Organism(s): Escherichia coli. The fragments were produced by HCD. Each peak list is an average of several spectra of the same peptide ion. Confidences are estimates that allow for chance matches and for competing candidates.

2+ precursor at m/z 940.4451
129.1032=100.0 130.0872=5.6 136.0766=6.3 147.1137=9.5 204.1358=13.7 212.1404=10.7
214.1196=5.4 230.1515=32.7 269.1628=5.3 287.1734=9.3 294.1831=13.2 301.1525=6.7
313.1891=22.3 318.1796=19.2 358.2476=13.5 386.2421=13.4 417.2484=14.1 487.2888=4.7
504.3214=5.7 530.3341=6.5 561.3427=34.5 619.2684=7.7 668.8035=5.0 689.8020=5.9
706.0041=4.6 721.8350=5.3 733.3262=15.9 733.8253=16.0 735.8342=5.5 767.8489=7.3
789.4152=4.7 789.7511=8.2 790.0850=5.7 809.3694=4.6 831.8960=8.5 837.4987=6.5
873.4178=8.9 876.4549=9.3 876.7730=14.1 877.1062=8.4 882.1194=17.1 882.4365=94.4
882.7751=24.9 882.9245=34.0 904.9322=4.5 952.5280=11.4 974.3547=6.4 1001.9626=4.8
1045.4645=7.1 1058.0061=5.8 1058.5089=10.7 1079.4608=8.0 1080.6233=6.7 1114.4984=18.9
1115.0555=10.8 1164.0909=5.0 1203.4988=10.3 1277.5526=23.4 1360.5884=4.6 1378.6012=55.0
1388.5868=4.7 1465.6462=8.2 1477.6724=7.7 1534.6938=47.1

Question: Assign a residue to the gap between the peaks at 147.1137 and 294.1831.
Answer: They sit 147.0694 apart, and that matches phenylalanine (F) (residue mass 147.0684).

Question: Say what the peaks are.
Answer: [(147.1137, "y1 +K"), (294.1831, "y2 +F"), (504.3214, "y4 +PL"), (561.3427, "y5 +G"), (230.1515, "b2 +TK"), (287.1734, "b3 +G"), (386.2421, "b4 +V"), (487.2888, "b5 +T"), (129.1032, "y1-H2O"), (130.0872, "y1-NH3"), (212.1404, "b2-H2O"), (269.1628, "b3-H2O"), (358.2476, "a4"), (136.0766, "immonium Y")]

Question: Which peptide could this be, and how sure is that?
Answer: TKGVTYC[Carbamidomethyl]PHC[Carbamidomethyl]DGPLFK
Estimated probability: 99%

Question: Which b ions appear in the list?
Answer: b2, b3, b4 and b5.

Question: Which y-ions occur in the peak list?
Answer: y1, y2, y4 and y5.

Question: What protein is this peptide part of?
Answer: Alkyl hydroperoxide reductase subunit F (ahpF, P35340), residues 339 to 354.